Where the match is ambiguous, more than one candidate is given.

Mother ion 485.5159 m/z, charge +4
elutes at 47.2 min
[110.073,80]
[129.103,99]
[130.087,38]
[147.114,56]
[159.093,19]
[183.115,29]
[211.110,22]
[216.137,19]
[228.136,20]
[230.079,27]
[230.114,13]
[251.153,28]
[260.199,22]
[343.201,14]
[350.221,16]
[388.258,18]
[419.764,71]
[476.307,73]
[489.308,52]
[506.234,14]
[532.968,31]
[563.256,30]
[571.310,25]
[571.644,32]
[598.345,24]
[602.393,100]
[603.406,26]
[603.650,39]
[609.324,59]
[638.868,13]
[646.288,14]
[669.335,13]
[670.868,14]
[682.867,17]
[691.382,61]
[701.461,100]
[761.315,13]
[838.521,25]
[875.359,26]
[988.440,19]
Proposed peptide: LNDSKWEDIHVITGALK
Confidence: 99%
Modifications: none; Chemical formula: C87H139N23O27; Theoretical neutral mass: 1938.0211 Da; Precursor error: +6.9 ppm; Share of listed intensity explained: 85%; Protein match: Rho GTPase-activating protein 12 (ARHGAP12, Q8IWW6); Residues: 715-731; Protein's organism: Homo sapiens
Assignments:
m/z 602.393: y(6)
m/z 701.461: y(7)
m/z 129.103: y(1)-H2O
m/z 110.073: Imm-H
m/z 476.307: y(9)++
m/z 419.764: y(8)++
m/z 691.382: y(12)++
m/z 609.324: y(16)+++
m/z 147.114: y(1)
m/z 489.308: y(5)
m/z 130.087: y(1)-NH3
m/z 571.644: y(15)+++ iso1
m/z 532.968: y(14)+++
m/z 251.153: int(IH)
m/z 230.079: int(ND)
m/z 571.310: y(15)+++
m/z 838.521: y(8)
m/z 598.345: y(11)++
m/z 260.199: y(2)
m/z 211.110: b(2)-NH3
m/z 228.136: b(2)
m/z 988.440: b(8)
m/z 216.137: int(SK)
m/z 159.093: Imm-W
m/z 388.258: y(4)
m/z 682.867: y(12)-NH3++
m/z 350.221: int(IHV)
m/z 343.201: int(ITGA)
m/z 669.335: b(11)++
m/z 230.114: int(TGA)

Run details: This sample is of Homo sapiens origin. Fragmentation type: HCD.